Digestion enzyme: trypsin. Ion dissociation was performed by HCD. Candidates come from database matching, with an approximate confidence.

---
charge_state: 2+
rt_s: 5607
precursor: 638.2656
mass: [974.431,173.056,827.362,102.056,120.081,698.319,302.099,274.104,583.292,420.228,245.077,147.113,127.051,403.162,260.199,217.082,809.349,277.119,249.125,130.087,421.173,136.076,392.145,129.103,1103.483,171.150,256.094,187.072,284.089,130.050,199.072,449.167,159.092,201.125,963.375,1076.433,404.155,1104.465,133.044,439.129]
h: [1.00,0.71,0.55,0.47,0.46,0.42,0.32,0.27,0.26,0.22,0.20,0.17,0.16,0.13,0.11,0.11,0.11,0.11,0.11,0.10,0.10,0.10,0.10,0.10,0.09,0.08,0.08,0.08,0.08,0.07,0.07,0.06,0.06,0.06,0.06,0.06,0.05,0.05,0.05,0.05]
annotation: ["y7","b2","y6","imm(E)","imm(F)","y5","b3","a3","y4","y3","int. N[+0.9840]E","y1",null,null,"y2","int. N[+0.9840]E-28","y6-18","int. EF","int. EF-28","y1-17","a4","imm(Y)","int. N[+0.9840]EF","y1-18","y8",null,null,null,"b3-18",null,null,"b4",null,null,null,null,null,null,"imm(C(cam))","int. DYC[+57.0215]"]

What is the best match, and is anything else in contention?
GN[+0.9840]EFEDYC[+57.0215]LK (0.99)

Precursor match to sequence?
theoretical_mz=638.2635; error=+3.2 ppm.

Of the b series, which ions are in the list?
b2, b3 and b4.

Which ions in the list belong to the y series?
y1, y2, y3, y4, y5, y6, y7 and y8.

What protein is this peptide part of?
Probable ATP-dependent RNA helicase DDX6 (DDX6, P26196), residues 95 to 104.